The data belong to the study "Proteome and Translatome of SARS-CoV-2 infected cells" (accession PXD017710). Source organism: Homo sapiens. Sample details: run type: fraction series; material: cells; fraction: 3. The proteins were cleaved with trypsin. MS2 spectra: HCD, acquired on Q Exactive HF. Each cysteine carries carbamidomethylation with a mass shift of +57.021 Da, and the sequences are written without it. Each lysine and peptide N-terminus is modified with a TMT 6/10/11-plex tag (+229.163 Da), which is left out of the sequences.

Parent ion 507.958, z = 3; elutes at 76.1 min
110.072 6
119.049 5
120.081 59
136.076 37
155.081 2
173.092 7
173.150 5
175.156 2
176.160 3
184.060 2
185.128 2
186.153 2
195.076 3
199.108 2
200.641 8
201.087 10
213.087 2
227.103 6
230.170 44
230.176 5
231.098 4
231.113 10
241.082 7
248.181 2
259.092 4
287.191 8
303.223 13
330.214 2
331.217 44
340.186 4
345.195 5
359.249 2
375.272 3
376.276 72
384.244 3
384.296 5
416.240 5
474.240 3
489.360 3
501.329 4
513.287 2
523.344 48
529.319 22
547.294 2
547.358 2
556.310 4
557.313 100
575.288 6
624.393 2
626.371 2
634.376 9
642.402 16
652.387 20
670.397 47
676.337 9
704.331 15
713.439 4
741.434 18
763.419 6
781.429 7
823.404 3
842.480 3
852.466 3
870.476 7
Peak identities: 376.276 -> y_1, 523.344 -> y_2, 652.387 -> y_3, 781.429 -> y_4, 852.466 -> y_5, 331.217 -> b_1, 557.313 -> b_3, 670.397 -> b_4, 741.434 -> b_5, 870.476 -> b_6, 359.249 -> y_1-17, 634.376 -> y_3-18, 763.419 -> y_4-18, 303.223 -> a_1, 529.319 -> a_3, 642.402 -> a_4, 713.439 -> a_5, 842.480 -> a_6, 173.092 -> int AE-28, 185.128 -> int LA, 199.108 -> int PE-28, 201.087 -> int AE, 227.103 -> int PE, 231.098 -> int EE-28, 241.082 -> int EE-18, 259.092 -> int EE, 340.186 -> int PEL, 120.081 -> imm F, 230.170 -> cleaved tag
Proposed peptide: TPELAEEFK
Probability: 0.99
Modified residues: only the fixed ones
Formula: C64[13C]8H114N12[15N]2O21
Calculated mass: 1520.8492 Da
Backbone bonds with an ion: 7 of 8
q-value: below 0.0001
Precursor neutral mass: 1520.852 Da